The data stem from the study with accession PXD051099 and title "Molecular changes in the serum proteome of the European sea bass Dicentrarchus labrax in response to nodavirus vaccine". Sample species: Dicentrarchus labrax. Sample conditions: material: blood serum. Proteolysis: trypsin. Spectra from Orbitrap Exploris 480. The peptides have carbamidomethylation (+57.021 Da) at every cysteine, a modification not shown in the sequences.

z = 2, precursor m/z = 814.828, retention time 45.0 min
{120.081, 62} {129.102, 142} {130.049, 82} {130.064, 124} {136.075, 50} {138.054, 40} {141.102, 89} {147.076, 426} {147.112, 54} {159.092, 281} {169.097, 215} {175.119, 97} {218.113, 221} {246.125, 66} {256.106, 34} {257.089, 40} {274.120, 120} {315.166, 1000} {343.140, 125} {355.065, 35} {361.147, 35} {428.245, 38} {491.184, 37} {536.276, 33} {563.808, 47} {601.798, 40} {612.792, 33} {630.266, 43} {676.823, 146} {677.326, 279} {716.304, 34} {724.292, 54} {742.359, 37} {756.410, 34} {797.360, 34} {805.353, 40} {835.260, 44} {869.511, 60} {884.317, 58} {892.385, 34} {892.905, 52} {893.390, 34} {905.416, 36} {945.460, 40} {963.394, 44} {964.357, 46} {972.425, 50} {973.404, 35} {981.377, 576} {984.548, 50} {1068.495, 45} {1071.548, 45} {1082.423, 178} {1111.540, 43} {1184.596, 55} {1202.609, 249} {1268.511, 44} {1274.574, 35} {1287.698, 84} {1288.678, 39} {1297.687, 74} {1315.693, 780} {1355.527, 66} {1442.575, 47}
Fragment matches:
mz,ion
147.112,y1 +K
724.292,y6
884.317,y7 +C
981.377,y8 +P
491.184,y8++
1082.423,y9 +T
1268.511,y10 +W
1355.527,y11 +S
1442.575,y12 +S
274.120,b2 +WS
361.147,b3 +S
129.102,y1-H2O
964.357,y8-NH3
256.106,b2-H2O
343.140,b3-H2O
630.266,b5-H2O
246.125,a2
159.092,imm. W
Leading candidate: WSSWTPCNSCTDK, probability 99%
Modified residues: only the fixed ones | Elemental formula: C68H97N19O24S2 | Share of listed intensity explained: 28% | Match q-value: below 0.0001 | From protein: MACPF domain-containing protein (A0A8C4EN75) | Position in protein: 6-18 | Residues whose order the peaks leave open: N8-D12